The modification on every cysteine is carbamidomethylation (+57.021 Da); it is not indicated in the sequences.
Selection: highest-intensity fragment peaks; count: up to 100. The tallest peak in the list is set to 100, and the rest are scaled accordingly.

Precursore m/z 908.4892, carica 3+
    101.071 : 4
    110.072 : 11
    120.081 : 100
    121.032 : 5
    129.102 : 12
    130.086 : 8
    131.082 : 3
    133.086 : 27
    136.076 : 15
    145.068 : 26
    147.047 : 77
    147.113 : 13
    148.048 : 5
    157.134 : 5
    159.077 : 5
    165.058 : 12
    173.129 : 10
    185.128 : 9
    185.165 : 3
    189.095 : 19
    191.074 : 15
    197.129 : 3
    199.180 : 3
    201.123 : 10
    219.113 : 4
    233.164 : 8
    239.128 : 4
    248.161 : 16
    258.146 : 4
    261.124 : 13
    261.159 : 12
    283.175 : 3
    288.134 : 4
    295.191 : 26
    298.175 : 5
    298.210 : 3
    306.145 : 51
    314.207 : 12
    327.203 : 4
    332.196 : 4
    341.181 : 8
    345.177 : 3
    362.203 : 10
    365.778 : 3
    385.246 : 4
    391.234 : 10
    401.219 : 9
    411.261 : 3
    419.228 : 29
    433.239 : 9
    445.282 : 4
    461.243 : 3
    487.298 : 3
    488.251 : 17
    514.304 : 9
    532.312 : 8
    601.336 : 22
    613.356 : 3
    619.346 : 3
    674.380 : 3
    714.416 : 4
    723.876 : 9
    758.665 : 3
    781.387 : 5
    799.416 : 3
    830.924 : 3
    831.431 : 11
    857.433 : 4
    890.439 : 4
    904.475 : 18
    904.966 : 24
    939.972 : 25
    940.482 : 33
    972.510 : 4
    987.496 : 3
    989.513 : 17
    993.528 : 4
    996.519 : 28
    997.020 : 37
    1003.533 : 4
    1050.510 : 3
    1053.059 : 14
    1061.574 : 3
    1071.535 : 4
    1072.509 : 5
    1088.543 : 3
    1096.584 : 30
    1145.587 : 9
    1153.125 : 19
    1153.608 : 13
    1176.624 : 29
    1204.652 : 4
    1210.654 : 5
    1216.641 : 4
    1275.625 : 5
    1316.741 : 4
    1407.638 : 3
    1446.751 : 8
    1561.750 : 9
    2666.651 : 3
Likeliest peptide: SAFLLSILAFVDMVARPSMGLAANTK [secure]
Molecular formula: C123H203N31O34S2
Error: -3.4 ppm
Intensity explained: 58%
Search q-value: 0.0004
Protein match: Monocarboxylate transporter 1 (Slc16a1, P53986)
Organism: Mus musculus
Order taken from the database: S1-A2, M13-V14, P17-M19, G20-A22
Peak assignments: imm(F) at 120.08; y1-H2O at 129.10; y1-NH3 at 130.09; a2 at 131.08; y1 at 147.11; int. LA-CO at 157.13; b2 at 159.08; int. LS-CO at 173.13; int. LA at 185.13; int. LS at 201.12; int. AF at 219.11; int. FL-CO at 233.16; y2 at 248.16; int. FL at 261.16; b3-H2O at 288.13; int. ILA at 298.21; b3 at 306.15; int. LLS at 314.21; int. AFL at 332.20; y3-NH3 at 345.18; y3 at 362.20; int. SILA at 385.25; a4 at 391.23; b4-H2O at 401.22; b4 at 419.23; y4 at 433.24; int. AFLL at 445.28; b5-H2O at 514.30; b5 at 532.31; b6-H2O at 601.34; b6 at 619.35; y7 at 674.38; b7-H2O at 714.42; y14++ at 723.88; y15++ at 781.39; y16++ at 830.92; y17++ at 904.48; y18++ at 939.97; y18++ 13C at 940.48; y10 at 989.51; y19++ at 996.52; y19++ 13C at 997.02; y20++ at 1053.06; y21++ at 1096.58; y11 at 1145.59; y22++ at 1153.13; y12 at 1216.64; y14 at 1446.75

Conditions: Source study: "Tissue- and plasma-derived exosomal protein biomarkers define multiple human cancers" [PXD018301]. The study's record names Homo sapiens and Mus musculus. The sample was digested using trypsin. Frag. method: HCD.